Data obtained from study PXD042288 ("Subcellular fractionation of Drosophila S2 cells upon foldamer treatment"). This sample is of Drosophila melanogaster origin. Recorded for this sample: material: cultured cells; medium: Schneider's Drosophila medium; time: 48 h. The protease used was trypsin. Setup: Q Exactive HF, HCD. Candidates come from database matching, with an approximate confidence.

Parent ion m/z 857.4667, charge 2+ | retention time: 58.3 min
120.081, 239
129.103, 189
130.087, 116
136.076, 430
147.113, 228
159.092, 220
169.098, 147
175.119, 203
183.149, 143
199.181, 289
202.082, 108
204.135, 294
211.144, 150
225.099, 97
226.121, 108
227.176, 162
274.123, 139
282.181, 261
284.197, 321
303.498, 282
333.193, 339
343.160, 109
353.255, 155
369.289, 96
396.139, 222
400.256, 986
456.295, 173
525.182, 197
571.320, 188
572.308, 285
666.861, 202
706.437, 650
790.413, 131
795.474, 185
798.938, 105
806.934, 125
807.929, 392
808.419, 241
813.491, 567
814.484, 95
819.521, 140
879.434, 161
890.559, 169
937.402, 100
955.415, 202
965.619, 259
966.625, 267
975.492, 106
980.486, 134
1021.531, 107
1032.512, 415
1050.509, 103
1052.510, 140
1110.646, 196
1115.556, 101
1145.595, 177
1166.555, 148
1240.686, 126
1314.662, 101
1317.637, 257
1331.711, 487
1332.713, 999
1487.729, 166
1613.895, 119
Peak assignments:
mz,ion
147.113,y1
204.135,y2
400.256,y4
790.413,y8
975.492,y10
1032.512,y11
1145.595,y12
1317.637,y14
227.176,b2
284.197,b3
1314.662,b14
129.103,y1-H2O
130.087,y1-NH3
199.181,a2
343.160,int(GLGD)
Peptide candidates:
  ILGLGDLGANGM[Dioxidation]GIPVGK | 85%
Modifications: dioxidation on M12 | Elemental formula: C74H128N20O24S | Mass error: +3.3 ppm | Bond coverage: 10 of 17 | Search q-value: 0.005 | Stretches of unproven order: G5-D6, A9-N10, G11-I14, P15-V16